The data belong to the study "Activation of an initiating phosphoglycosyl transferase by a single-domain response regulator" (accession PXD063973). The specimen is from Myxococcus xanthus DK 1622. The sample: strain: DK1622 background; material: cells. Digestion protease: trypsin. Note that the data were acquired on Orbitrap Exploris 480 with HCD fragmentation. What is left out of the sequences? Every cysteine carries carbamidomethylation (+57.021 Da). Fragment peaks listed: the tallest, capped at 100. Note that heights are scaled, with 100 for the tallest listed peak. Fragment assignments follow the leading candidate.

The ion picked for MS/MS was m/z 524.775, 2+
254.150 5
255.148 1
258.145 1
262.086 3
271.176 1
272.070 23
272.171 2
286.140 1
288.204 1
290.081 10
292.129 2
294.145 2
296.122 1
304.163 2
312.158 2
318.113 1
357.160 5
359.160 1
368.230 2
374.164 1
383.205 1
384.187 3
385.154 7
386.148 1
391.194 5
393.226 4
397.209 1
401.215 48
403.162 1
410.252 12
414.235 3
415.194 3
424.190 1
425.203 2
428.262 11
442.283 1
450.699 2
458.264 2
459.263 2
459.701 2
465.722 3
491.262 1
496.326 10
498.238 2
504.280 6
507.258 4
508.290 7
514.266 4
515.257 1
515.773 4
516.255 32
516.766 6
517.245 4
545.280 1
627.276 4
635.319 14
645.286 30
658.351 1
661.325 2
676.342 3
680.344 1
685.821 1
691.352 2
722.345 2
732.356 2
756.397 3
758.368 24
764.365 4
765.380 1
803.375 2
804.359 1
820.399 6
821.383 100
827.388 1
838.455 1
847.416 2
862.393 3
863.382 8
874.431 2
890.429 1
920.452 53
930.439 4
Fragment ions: 304.16: y2 +ER; 391.19: y3 +S; 504.28: y4 +I; 635.32: y5 +M; 764.37: y6 +E; 821.38: y7 +G; 920.45: y8 +V; 414.24: b4; 545.28: b5 +M; 658.35: b6 +I; 874.43: b8 +SE; 374.16: y3-NH3; 803.38: y7-H2O; 804.36: y7-NH3; 397.21: b4-NH3; 515.77: p-H2O++; 516.26: p-NH3++; 286.14: internal VGE; 318.11: internal GEM
Possible sequences: {"KVGEMISER": "confident, 99%"}
Modified residues: none; Molecular formula: C43H77N13O15S; Calculated mass: 1047.5383 Da; Share of listed intensity explained: 43%; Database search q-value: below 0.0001; From protein: Elongation factor Ts (tsf, Q1D1I0); Organism: Myxococcus xanthus; Neutral mass: 1047.535 Da